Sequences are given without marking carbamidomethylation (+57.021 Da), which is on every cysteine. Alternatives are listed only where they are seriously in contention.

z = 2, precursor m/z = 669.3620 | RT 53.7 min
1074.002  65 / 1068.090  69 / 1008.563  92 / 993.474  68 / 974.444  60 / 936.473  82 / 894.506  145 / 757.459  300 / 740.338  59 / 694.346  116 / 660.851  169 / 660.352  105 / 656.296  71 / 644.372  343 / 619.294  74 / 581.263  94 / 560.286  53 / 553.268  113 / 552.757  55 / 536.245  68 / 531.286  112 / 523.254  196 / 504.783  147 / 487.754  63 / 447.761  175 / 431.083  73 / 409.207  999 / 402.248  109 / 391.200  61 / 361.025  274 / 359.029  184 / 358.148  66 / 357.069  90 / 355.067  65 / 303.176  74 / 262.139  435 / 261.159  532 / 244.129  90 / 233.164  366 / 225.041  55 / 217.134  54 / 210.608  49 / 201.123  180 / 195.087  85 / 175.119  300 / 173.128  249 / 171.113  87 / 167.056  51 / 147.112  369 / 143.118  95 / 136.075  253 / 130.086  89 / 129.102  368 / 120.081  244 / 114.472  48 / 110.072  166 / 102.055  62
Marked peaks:
mz,ion
175.119,y1 +R
303.176,y2 +Q
402.248,y3 +V
531.286,y4 +E
644.372,y5 +L
757.459,y6 +I
894.506,y7 +H
447.761,y7++
1008.563,y8 +N
504.783,y8++
201.123,b2 +SL
581.263,b5 +ENH
694.346,b6 +I
936.473,b8 +LE
173.128,a2
553.268,a5
660.352,precursor-H2O++
660.851,precursor-NH3++
102.055,imm(E)
110.072,imm(H)
Top candidate: SLENHILEVQR
ID confidence: very strong, 99%
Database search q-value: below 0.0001
Observed mass: 1336.709 Da
Order taken from the database: S1-L2

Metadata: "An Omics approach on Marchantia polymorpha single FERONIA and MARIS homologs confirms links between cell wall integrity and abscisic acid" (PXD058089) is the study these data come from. Sample from Marchantia polymorpha. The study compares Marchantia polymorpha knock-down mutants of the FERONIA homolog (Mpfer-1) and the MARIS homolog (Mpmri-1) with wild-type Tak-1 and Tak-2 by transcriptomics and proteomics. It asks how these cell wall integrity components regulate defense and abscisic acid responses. Digestion of the proteins employed trypsin. Fragmentation was carried out by HCD, with Q Exactive Plus as the instrument.